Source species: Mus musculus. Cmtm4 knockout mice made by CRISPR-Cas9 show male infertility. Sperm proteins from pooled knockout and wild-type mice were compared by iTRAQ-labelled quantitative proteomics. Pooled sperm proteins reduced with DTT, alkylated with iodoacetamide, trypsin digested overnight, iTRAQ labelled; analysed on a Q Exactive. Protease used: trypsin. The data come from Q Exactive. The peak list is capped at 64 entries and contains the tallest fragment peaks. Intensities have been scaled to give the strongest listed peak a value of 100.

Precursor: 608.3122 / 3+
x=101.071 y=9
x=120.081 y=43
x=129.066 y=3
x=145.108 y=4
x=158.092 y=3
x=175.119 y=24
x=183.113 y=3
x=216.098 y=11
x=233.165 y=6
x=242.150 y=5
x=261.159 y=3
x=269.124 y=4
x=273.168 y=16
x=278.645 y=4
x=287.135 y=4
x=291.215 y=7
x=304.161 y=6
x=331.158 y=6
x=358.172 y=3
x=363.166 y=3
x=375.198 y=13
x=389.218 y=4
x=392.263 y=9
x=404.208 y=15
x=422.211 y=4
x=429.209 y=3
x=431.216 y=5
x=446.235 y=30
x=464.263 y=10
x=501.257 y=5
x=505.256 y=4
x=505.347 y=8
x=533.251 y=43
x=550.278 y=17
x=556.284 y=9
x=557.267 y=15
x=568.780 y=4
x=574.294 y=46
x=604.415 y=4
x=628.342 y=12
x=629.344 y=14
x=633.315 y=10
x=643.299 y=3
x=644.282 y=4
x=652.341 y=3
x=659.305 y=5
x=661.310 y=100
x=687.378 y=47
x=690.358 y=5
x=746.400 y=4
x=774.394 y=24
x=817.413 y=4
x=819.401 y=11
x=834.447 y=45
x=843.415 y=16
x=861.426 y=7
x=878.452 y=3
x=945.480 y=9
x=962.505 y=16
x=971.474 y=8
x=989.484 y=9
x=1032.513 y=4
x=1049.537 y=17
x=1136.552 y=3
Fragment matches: 175.119 (y1 +R), 304.161 (y2 +E), 375.198 (y3 +A), 446.235 (y4 +A), 574.294 (y5 +Q), 687.378 (y6 +L), 834.447 (y7 +F), 962.505 (y8 +Q), 1049.537 (y9 +S), 273.168 (b1 +[iTRAQ4plex]-Q), 404.208 (b2 +M), 533.251 (b3 +E), 661.310 (b4 +Q), 774.394 (b5 +I), 861.426 (b6 +S), 989.484 (b7 +Q), 1136.552 (b8 +F), 158.092 (y1-17), 287.135 (y2-17), 358.172 (y3-17), 429.209 (y4-17), 556.284 (y5-18), 557.267 (y5-17), 278.645 (y5-18^2), 817.413 (y7-17), 945.480 (y8-17), 1032.513 (y9-17), 643.299 (b4-18), 644.282 (b4-17), 843.415 (b6-18), 971.474 (b7-18), 505.256 (a3), 633.315 (a4), 746.400 (a5), 216.098 (int. SQ), 233.165 (int. FL-28), 242.150 (int. QI), 261.159 (int. FL), 363.166 (int. SQF), 389.218 (int. QFL), 101.071 (immonium Q), 120.081 (immonium F), 145.108 (whole tag)
Potential peptides:
#1 [iTRAQ4plex]-QMEQISQFLQAAER: 99%
Modified residues: an iTRAQ 4-plex tag on the N-terminus | Molecular formula: C75[13C]3H127N22[15N]O25S | Mass error: -1.0 ppm | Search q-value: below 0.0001 | Protein: Transgelin-2 (Tagln2, Q9WVA4)